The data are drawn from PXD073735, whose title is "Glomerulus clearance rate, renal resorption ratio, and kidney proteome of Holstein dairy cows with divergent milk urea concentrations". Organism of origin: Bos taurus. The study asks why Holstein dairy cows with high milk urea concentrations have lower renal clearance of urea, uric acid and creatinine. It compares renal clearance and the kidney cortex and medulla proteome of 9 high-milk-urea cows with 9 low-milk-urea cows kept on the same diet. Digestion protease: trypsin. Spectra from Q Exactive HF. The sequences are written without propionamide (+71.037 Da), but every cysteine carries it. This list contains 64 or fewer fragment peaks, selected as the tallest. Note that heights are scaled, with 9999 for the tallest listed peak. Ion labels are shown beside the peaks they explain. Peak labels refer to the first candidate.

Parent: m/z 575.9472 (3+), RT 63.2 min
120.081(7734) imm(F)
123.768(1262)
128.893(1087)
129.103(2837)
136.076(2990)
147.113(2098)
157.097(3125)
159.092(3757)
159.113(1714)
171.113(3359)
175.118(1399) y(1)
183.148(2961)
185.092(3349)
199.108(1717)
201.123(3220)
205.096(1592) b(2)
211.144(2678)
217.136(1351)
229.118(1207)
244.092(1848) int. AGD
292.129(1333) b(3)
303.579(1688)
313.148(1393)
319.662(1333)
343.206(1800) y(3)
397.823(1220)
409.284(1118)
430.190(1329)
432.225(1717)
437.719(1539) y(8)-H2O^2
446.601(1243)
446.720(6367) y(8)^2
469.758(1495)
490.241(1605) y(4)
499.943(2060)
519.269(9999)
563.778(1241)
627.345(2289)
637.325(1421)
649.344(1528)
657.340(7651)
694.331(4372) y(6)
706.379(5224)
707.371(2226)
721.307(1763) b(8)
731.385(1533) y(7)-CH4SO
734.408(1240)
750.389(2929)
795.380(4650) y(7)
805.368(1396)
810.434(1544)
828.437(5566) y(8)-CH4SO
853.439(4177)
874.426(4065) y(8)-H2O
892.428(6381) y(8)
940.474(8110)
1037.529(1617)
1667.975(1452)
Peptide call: FGSSVAGDIPTGFM(ox)APR, probability 99%
Molecular formula: C76H116N20O24S | Calculated monoisotopic mass: 1724.8192 Da | Error: +0.3 ppm | Explained intensity: 33% | Backbone bonds with an ion: 9 of 16 | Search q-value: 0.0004 | Precursor neutral mass: 1724.820 Da
Looks chimeric with: LPSFGPYLEK/2 at m/z 575.81, with y(1) 147.113, b(2) 211.144, y(6) 706.379, y(7) 853.439, y(8) 940.474, y(9) 1037.529